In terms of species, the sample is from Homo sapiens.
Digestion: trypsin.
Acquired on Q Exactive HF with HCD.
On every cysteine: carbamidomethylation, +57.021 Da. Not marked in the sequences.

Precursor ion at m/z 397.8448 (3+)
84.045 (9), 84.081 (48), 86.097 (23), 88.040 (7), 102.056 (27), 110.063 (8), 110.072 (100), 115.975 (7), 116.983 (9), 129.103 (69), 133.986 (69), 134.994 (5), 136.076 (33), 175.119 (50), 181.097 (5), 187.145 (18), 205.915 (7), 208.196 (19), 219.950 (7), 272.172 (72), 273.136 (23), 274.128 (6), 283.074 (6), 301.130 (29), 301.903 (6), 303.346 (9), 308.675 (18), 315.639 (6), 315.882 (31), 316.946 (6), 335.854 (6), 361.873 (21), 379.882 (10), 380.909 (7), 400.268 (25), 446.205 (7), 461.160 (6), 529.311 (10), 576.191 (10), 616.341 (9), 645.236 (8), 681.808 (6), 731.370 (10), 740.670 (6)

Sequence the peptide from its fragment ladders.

With a charge of 3+, the precursor at m/z 397.8448 amounts to 1190.513 Da as a neutral molecule.

y series, C-terminal end first, starting from the mass of water plus a proton (19.018):
y1 175.119: +156.101 = R
y2 272.172: +97.053 = P
y3 400.268: +128.096 = K
y4 529.311: +129.043 = E
y5 616.341: +87.030 = S
y6 731.370: +115.029 = D
From the end of the y ladder to the whole peptide (MH+): 460.15 = unidentified residues

b-ion series, N-terminus onward, starting at 1.007 (a proton):
b2 301.130: +300.123 = a mass that would fit H + Y, or N + W
b3 461.160: +160.030 = C(+57.02)
b4 576.191: +115.031 = D

From these steps alone: {300.123}CDSEKPR.

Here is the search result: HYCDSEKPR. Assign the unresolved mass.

Gap 300.123 -> HY (300.122)
Calculated mass 1190.514 Da; observed 1190.513 Da.

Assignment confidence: 99%
Fragment ions: 84.045 (imm. E-H2O); 84.081 (imm. K-NH3); 88.040 (imm. D); 102.056 (imm. E); 110.072 (imm. H); 136.076 (imm. Y); 175.119 (y1); 272.172 (y2); 273.136 (a2); 301.130 (b2); 308.675 (y5++); 400.268 (y3); 446.205 (y7++); 461.160 (b3); 529.311 (y4); 576.191 (b4); 616.341 (y5); 731.370 (y6)